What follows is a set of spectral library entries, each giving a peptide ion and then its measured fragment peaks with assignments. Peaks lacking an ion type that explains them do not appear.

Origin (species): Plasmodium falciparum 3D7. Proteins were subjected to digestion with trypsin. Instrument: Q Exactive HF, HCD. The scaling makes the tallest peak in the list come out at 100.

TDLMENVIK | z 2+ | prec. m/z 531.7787
-----
74.061:31 a1
84.045:9 imm E-H2O
84.081:10 imm K-NH3
86.097:100 imm L/I
104.053:8 imm M
129.102:10 y1-H2O
130.086:9 y1-NH3
147.113:17 y1
189.087:37 a2
217.082:52 b2
244.092:9 internal EN
260.196:15 y2
330.165:10 b3
343.161:14 internal ENV
375.132:20 internal MEN
473.307:10 y4
474.199:14 internal MENV
602.351:20 y5
733.390:28 y6
846.471:17 y7
-----
Certainty: 99%

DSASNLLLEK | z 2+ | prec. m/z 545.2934
-----
84.045:13 imm E-H2O
84.081:24 imm K-NH3
86.097:100 imm L/I
88.040:15 a1
129.102:29 y1-H2O
130.086:20 y1-NH3
147.113:35 y1
175.071:50 a2
185.055:49 b2-H2O
203.066:22 b2
256.093:25 b3-H2O
258.144:18 y2-H2O
276.155:18 y2
315.166:18 internal SNL
389.238:25 y3
428.249:14 internal SNLL
502.324:14 y4
816.482:27 y7
887.518:13 y8
-----
Certainty: 99%

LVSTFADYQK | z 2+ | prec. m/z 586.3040
-----
84.081:21 imm K-NH3
86.097:100 imm L/I
101.071:5 imm Q
120.081:19 imm F
129.102:48 y1-H2O
130.086:7 y1-NH3
136.076:18 imm Y
147.113:12 y1
185.165:74 a2
213.161:18 b2
257.161:6 y2-H2O
258.144:11 y2-NH3
275.171:7 y2
292.129:7 internal YQ
334.138:8 internal FAD
438.234:13 y3
553.260:8 y4
624.300:7 y5
771.366:9 y6
959.446:19 y8
-----
Certainty: 99%

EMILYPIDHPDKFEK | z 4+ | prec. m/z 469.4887
-----
129.102:22 y1-H2O
130.086:12 y1-NH3
136.075:100 imm Y
147.112:13 y1
185.091:12 internal PD-CO
213.088:6 internal PD
225.098:9 internal DH-CO
233.095:16 a2
253.092:14 internal DH
258.143:7 y2-H2O
261.090:32 b2
326.170:12 internal PID
341.179:7 internal PDK
356.163:12 b3-H2O
374.173:19 b3
423.222:8 y3
463.228:8 internal PIDH
488.248:7 internal PDKF
551.320:8 y4
613.312:18 y10^2+
617.290:7 internal PDKFE
763.397:29 y6
1015.480:7 y8
-----
Certainty: 99%

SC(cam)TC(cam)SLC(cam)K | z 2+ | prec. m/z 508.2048
-----
74.061:36 imm T
84.081:99 imm K-NH3
86.097:26 imm L/I
129.103:96 y1-H2O
130.087:35 y1-NH3
133.043:30 imm C(cam)
147.113:48 y1
220.076:20 a2
248.069:41 b2
289.132:16 y2-H2O
307.143:100 y2
331.108:18 b3-H2O
349.118:21 b3
420.230:22 y3
667.291:42 y5
768.338:65 y6
-----
Certainty: 99%

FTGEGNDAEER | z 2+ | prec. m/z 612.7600
-----
87.056:10 imm N
102.056:9 imm E
120.081:100 imm F
159.077:22 internal TG
175.119:36 y1
187.072:9 internal GE
221.129:48 a2
231.115:13 b2-H2O
249.124:20 b2
288.138:10 b3-H2O
304.163:23 y2
504.244:31 y4
619.273:12 y5
733.317:12 y6
790.337:60 y7
919.374:9 y8
976.400:74 y9
1077.442:18 y10
-----
Certainty: 99%